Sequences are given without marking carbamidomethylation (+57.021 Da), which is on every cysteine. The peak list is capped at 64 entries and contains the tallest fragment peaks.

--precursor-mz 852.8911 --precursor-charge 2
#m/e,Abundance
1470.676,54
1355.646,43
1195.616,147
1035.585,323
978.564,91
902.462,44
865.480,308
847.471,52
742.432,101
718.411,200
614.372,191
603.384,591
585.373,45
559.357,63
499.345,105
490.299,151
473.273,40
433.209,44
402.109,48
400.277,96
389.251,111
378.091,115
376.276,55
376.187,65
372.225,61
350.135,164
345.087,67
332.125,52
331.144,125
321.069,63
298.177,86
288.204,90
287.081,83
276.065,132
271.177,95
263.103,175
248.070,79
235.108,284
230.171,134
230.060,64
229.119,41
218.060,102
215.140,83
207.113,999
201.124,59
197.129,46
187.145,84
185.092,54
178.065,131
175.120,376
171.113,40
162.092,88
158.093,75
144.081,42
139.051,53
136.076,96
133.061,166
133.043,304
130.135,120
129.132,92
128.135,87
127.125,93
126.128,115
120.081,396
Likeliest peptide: SFDCCGLFN[+0.9840]LTTLR - near certain
Calculated mass: 1703.7647 Da
Species: Mus musculus
Neutral mass: 1703.768 Da
Fragment ions:
207.113,a2
603.384,y5
120.081,immonium F
175.120,y1
1035.585,y9
865.480,y7
133.043,immonium C(cam)
235.108,b2
718.411,y6
263.103,int. FD
350.135,b3
490.299,y4
1195.616,y10
276.065,int. DC
331.144,int. CGL
378.091,int. CCG
389.251,y3
218.060,int. CG
271.177,y2-NH3
978.564,y8
288.204,y2
187.145,int. LT-CO
215.140,int. LT
248.070,int. DC-CO
158.093,y1-NH3
376.187,int. LFN[+0.9840]
321.069,int. CC
372.225,y3-NH3
201.124,int. N[+0.9840]L-CO
1470.676,y12
332.125,b3-H2O
847.471,y7-H2O
197.129,int. LT-H2O
585.373,y5-H2O
433.209,int. GLFN[+0.9840]
1355.646,y11
229.119,int. N[+0.9840]L
171.113,int. GL
473.273,y4-NH3

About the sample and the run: The sample analysed here came from Mus musculus. Islet proteins digested, TMT labeled, sequential TiO2 enrichment of phosphopeptides and formerly sialylated N-linked glycopeptides; LC-MS/MS on Orbitrap Fusion Lumos and Q Exactive HF. The sample: strain: C57BL/6J; material: pancreatic islets.